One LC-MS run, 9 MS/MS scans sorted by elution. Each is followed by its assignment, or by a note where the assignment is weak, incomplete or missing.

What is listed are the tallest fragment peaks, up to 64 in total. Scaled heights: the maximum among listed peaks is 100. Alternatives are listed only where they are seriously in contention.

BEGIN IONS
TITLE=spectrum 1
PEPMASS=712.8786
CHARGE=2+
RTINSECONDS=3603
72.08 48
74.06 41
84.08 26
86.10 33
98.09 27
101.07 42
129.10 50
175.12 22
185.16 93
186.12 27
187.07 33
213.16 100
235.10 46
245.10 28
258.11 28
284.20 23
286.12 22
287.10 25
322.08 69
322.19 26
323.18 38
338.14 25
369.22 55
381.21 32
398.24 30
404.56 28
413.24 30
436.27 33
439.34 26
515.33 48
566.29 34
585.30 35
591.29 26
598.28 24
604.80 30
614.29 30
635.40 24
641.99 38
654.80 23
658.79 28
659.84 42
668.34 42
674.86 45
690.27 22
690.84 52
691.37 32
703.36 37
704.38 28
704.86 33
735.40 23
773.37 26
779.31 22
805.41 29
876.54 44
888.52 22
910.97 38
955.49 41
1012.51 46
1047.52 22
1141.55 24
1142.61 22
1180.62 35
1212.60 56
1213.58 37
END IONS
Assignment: VLAEGGYEK(carb)IFR (90%)
Molecular formula: C65H101N17O19
Calculated mass: 1423.7460 Da
Precursor error: -2.3 ppm
Matched intensity: 27%
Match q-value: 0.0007
Observed mass: 1423.743 Da
Assignments:
72.08 → immonium V
86.10 → immonium L/I
175.12 → y1
185.16 → a2
213.16 → b2
258.11 → internal AEG
284.20 → b3
322.19 → y2
413.24 → b4
598.28 → y10-17^2+
735.40 → y5
955.49 → y7
1012.51 → y8
1141.55 → y9
1212.60 → y10

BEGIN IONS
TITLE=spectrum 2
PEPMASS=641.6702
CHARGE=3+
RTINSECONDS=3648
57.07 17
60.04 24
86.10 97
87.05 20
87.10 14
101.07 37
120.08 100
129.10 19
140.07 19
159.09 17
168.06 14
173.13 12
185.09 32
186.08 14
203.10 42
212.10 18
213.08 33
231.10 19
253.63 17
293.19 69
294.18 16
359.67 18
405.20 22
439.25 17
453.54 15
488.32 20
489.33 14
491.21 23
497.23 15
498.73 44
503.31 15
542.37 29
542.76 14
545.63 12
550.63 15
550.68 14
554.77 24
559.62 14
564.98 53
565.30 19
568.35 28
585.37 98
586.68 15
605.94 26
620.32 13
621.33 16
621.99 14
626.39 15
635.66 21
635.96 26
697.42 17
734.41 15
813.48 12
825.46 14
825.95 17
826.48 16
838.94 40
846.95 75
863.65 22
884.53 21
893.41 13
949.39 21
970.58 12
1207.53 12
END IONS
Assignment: ETPEAHVFQADLPGLKK(carb) (20%); or ETPEAHVFQADLPGLK(carb)K (20%)
Too few site-determining ions to place the modification firmly.
Observed mass: 1921.989 Da
Assignments (first sequence):
86.10 → immonium L/I
87.10 → immonium L/I 13C
120.08 → immonium F
203.10 → a2
213.08 → b2-18
231.10 → b2
293.19 → y5^2+
488.32 → y4
564.98 → y15^3+
568.35 → y5-17
585.37 → y5
635.66 → p-18^3+
813.48 → y7
846.95 → y15^2+
884.53 → y8
893.41 → b8-18
1207.53 → b11-18

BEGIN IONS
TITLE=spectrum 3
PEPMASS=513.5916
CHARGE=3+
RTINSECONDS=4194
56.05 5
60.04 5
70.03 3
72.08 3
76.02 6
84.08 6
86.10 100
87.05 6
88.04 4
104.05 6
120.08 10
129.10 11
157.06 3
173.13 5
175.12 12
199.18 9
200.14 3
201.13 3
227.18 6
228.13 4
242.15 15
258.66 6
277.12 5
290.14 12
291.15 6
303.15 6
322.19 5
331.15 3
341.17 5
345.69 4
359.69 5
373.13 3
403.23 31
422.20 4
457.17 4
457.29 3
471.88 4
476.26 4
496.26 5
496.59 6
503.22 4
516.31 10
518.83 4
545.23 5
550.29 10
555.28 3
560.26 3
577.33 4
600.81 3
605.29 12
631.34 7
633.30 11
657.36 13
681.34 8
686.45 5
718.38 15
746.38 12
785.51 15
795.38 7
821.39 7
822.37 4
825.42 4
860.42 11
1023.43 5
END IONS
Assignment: AKFEELCSDLLDR (99%)
Molecular formula: C66H107N17O23S
Calculated mass: 1537.7446 Da
Precursor error: +5.4 ppm
Matched intensity: 51%
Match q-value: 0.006
Observed mass: 1537.753 Da
Assignments:
60.04 → immonium S
84.08 → immonium K-17
86.10 → immonium L/I
120.08 → immonium F
175.12 → y1
200.14 → b2
258.66 → y4^2+
277.12 → internal FE
290.14 → y2
303.15 → b5^2+
359.69 → b6^2+
403.23 → y3
476.26 → b4
503.22 → b9-18^2+
516.31 → y4
560.26 → b10-17^2+
605.29 → b5
631.34 → y5
718.38 → b6
821.39 → b7
1023.43 → b9

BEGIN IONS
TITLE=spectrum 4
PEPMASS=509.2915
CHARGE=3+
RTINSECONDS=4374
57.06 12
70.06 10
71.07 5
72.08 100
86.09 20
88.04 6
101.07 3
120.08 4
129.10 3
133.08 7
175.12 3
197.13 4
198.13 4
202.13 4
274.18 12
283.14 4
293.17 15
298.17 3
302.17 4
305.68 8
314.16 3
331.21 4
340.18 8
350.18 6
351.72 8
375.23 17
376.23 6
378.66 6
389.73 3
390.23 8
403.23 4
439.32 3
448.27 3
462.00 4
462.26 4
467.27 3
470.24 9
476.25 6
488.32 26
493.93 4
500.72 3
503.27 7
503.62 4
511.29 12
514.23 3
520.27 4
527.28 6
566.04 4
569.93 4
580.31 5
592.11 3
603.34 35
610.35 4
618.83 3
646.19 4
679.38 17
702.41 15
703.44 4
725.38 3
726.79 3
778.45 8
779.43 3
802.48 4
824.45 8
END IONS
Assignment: VPTVNVS(fo)VVDLTVR (85%)
Molecular formula: C67H116N18O22
Calculated mass: 1524.8512 Da
Precursor error: +1.0 ppm
Matched intensity: 57%
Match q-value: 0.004
Observed mass: 1524.853 Da
Assignments:
70.06 → immonium P
72.08 → immonium V
86.09 → immonium L/I
88.04 → immonium D
175.12 → y1
197.13 → b2
274.18 → y2
293.17 → y5-18^2+
302.17 → y5^2+
351.72 → y6^2+
375.23 → y3
488.32 → y4
503.62 → p-17^3+
511.29 → b5
603.34 → y5
610.35 → b6
702.41 → y6
725.38 → b7
824.45 → b8

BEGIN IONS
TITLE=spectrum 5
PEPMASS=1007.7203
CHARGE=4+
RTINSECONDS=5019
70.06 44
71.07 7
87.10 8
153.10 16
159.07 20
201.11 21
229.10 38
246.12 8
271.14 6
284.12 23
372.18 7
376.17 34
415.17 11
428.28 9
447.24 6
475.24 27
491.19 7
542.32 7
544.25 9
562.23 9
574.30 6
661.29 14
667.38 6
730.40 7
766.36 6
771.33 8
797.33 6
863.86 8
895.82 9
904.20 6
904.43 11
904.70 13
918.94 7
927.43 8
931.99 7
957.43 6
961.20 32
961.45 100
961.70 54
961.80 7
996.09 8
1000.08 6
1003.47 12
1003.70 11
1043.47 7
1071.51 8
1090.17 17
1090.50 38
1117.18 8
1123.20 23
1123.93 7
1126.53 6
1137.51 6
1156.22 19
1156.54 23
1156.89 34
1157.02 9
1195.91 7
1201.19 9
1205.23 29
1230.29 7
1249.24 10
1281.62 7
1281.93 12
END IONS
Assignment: DAPMFVVGVNEHEYKPELDIVSNASC(cam)TTNC(cam)LAPLAK, carrying a calcium ion in place of two protons (+37.947 Da) at an undetermined site (40%)
Observed mass: 4026.852 Da
Assignments:
70.06 → immonium P
271.14 → internal GVN
284.12 → b3
376.17 → internal PMF
415.17 → b4
428.28 → y4
475.24 → internal PMFV
562.23 → b5
574.30 → internal PMFVV
661.29 → b6
927.43 → b25^3+
961.20 → y34^4+
961.45 → y34^4+ 13C
961.70 → y34^4+ 13C2
1003.47 → p-17^4+
1043.47 → y19^2+
1090.17 → y29^3+
1090.50 → y29^3+ 13C
1123.20 → y30^3+
1156.22 → y31^3+
1156.54 → y21^2+
1205.23 → y32^3+

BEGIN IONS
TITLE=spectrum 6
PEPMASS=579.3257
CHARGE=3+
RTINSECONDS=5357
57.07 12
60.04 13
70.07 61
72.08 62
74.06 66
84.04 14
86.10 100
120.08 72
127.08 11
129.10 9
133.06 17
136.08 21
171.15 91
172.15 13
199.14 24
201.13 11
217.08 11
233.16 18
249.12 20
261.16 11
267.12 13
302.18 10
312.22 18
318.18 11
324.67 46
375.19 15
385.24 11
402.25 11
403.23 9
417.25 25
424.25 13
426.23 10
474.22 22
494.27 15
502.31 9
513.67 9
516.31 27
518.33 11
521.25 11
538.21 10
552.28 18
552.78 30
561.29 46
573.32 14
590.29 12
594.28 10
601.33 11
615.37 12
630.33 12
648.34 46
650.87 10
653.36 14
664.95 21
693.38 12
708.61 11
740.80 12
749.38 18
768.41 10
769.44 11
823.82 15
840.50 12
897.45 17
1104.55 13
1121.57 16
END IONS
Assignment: VVLFGVPGAFTPTCSLK (60%)
Observed mass: 1734.955 Da
Assignments:
60.04 → immonium S
70.07 → immonium P
72.08 → immonium V
74.06 → y1^2+
86.10 → immonium L/I
120.08 → immonium F
171.15 → a2
199.14 → b2
261.16 → internal LF
312.22 → b3
318.18 → internal LFG
324.67 → y6^2+
375.19 → y7^2+
417.25 → internal VLFG
516.31 → b5
552.28 → y11-18^2+
552.78 → y11-17^2+
561.29 → y11^2+
573.32 → p-18^3+
630.33 → y6-18
648.34 → y6
749.38 → y7
769.44 → b8
840.50 → b9
1104.55 → y11-17
1121.57 → y11

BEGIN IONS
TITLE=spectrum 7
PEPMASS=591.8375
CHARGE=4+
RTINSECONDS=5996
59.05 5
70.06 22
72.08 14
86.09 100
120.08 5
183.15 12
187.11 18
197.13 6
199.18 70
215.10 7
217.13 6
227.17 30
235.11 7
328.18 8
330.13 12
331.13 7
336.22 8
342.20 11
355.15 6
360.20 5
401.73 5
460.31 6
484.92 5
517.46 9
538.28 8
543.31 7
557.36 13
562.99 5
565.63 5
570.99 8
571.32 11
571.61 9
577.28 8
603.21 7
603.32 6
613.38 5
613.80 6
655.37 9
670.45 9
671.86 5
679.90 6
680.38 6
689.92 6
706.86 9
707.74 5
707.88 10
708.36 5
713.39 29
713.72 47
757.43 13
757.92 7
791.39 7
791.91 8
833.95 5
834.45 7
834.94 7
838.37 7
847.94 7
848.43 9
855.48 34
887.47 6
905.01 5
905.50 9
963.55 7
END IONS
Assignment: no peptide assigned
Observed mass: 2363.321 Da

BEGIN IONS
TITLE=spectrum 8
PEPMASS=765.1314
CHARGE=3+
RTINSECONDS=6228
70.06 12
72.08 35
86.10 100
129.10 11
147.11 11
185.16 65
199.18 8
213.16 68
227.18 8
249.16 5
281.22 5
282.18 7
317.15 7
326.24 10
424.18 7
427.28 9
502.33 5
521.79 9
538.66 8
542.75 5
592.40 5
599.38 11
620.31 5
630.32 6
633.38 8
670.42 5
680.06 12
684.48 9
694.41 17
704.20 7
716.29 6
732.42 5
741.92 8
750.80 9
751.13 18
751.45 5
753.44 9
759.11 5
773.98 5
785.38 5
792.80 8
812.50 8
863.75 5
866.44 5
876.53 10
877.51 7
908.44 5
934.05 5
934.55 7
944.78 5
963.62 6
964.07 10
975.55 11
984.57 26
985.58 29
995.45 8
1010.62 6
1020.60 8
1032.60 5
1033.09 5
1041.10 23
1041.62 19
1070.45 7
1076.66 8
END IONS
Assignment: VLITDQK(carb)ISAIKDIIPLLEK (35%)
Observed mass: 2292.372 Da
Assignments:
70.06 → immonium P
72.08 → immonium V
86.10 → immonium L/I
129.10 → y1-18
147.11 → y1
185.16 → a2
213.16 → b2
227.18 → internal LI
326.24 → b3
427.28 → b4
502.33 → y4
599.38 → y5
670.42 → y12^2+
694.41 → y18^3+
759.11 → p-18^3+
812.50 → y14^2+
876.53 → y15^2+
934.05 → y16^2+
934.55 → y16^2+ 13C
975.55 → y17-18^2+
984.57 → y17^2+
1032.60 → y18-17^2+
1041.10 → y18^2+

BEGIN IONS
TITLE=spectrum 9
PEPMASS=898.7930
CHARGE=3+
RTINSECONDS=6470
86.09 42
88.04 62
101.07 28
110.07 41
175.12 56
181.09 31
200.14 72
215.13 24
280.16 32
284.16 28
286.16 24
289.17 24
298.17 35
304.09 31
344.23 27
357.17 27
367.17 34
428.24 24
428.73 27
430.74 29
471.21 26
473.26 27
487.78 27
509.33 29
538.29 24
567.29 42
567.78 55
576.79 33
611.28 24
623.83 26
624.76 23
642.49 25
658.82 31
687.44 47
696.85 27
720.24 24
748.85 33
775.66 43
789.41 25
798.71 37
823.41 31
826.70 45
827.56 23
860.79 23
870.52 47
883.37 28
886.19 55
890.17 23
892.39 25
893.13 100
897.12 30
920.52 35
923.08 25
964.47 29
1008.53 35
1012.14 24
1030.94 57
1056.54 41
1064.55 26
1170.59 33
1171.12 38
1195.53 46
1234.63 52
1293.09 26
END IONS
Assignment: NLQDIIAILGMDELSEDDKLTVAR with a sodium ion in place of a proton (+21.982 Da); the site is not settled (40%)
Observed mass: 2693.357 Da
Assignments:
86.09 → immonium L/I
88.04 → immonium D
101.07 → immonium Q
175.12 → y1
200.14 → a2
344.23 → y6^2+
471.21 → b4
567.29 → y10^2+
623.83 → y11^2+
687.44 → y6

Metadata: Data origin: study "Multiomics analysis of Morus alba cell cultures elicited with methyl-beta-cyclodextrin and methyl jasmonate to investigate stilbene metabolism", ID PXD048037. Source species: Morus alba. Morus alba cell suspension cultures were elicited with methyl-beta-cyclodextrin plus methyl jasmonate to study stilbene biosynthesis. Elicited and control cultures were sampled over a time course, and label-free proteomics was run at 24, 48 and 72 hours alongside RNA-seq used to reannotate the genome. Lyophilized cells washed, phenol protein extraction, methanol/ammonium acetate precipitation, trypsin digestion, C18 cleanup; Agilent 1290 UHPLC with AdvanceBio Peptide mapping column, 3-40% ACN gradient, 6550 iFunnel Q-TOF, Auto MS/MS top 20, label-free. Recorded for this sample: material: suspension culture cells; extract: total protein, phenol extraction, tryptic digest. Proteolysis was carried out with trypsin. Setup: 6550 iFunnel Q-TOF LC/MS, CID.